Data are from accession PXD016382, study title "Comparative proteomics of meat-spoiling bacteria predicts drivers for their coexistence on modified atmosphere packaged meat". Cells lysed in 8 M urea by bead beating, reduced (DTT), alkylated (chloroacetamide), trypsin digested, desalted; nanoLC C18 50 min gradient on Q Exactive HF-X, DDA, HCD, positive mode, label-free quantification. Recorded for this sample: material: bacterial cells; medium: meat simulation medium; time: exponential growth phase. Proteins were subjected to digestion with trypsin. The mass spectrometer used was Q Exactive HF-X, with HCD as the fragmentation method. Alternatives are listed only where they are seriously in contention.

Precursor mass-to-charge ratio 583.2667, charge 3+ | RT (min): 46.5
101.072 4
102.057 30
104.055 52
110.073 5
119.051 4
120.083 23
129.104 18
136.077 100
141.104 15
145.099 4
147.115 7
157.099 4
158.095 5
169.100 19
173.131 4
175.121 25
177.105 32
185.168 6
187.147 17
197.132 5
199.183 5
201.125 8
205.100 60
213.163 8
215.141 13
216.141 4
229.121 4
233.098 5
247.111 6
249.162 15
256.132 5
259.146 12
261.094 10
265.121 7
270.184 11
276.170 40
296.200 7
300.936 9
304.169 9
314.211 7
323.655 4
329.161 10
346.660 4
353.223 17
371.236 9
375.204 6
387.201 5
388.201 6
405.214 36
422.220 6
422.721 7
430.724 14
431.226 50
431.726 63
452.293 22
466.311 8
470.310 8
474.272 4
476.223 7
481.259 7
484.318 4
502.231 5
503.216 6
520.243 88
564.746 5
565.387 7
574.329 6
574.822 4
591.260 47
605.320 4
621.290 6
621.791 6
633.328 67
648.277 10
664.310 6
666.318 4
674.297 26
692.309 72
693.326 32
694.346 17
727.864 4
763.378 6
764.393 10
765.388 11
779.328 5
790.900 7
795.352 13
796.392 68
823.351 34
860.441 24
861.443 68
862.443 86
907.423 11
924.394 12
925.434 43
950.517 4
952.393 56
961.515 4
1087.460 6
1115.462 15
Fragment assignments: 102.057 is immonium E | 104.055 is immonium M | 120.083 is immonium F | 136.077 is immonium Y | 158.095 is y1-17 | 175.121 is y1 | 201.125 is internal LD-28 | 229.121 is internal LD | 233.098 is internal TM | 259.146 is y2-17 | 261.094 is internal ME | 276.170 is y2 | 329.161 is b3 | 346.660 is b6^2 | 387.201 is y3-18 | 405.214 is y3 | 502.231 is y4-18 | 503.216 is y4-17 | 520.243 is y4 | 591.260 is b5 | 633.328 is y5 | 664.310 is a6 | 674.297 is b6-18 | 692.309 is b6 | 795.352 is a7 | 796.392 is y6 | 823.351 is b7 | 907.423 is y7-18 | 924.394 is a8 | 925.434 is y7 | 952.393 is b8 | 1087.460 is a9 | 1115.462 is b9
Putative peptide: RGDFDTMEYLDETR [99%]
Calculated monoisotopic mass: 1746.7519 Da
Precursor error: +15.1 ppm
Share of listed intensity explained: 52%
Bond coverage: 10 of 13
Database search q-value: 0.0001
Observed mass: 1746.778 Da
Stretches of unproven order: R1-D3, F4-D5
Probably mixed in: GFVPASMVAER (2+, m/z 582.31): 205.100 is b2 | 304.169 is b3 | 375.204 is y3 | 474.272 is y4 | 860.441 is b9